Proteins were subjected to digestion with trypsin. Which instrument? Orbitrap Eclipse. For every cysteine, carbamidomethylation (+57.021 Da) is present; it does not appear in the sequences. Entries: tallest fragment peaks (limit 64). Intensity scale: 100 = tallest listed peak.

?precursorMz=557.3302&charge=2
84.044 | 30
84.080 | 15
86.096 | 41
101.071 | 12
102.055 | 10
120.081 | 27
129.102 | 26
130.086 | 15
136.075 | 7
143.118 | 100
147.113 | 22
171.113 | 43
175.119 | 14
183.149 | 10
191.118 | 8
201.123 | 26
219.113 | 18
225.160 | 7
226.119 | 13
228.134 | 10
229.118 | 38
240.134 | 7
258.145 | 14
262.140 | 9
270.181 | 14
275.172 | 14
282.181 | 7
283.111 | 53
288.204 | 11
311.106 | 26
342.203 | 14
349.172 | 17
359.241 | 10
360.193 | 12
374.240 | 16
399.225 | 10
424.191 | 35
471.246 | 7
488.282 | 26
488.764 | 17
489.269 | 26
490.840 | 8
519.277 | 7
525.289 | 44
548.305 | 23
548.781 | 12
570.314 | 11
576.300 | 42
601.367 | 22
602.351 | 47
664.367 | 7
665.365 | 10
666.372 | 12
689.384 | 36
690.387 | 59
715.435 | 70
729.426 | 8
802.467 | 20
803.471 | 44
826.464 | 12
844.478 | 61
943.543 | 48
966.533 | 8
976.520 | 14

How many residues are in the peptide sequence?
It has 10 residues.

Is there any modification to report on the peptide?
Nope.

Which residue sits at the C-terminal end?
Lysine, symbol K.

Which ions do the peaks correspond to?
y1+ at 147.113 | y2+ at 275.172 | y3+ at 374.240 | y4+ at 489.269 | y5+ at 602.351 | y6+ at 715.435 | y7+ at 844.478 | y8+ at 943.543 | b2+ at 171.113 | b3+ at 270.181 | b4+ at 399.225 | y1-H2O+ at 129.102 | y1-NH3+ at 130.086 | y2-NH3+ at 258.145 | y7-H2O+ at 826.464 | a2+ at 143.118 | internal VEI at 342.203 | internal EIID at 471.246 | immonium E-H2O at 84.044 | immonium K-NH3 at 84.080 | immonium L/I at 86.096 | immonium Q at 101.071 | immonium E at 102.055

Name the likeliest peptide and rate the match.
AVVEIIDVQK (prob. 99%)
Probably mixed in: M[+15.9949]YLLGGLSDK, 2+, precursor 556.79. Ions: y2+ at 262.140 | b2+ at 311.106 | y3+ at 349.172 | b3+ at 424.191 | y5+ at 519.277 | y6+ at 576.300 | y7+ at 689.384 | y8+ at 802.467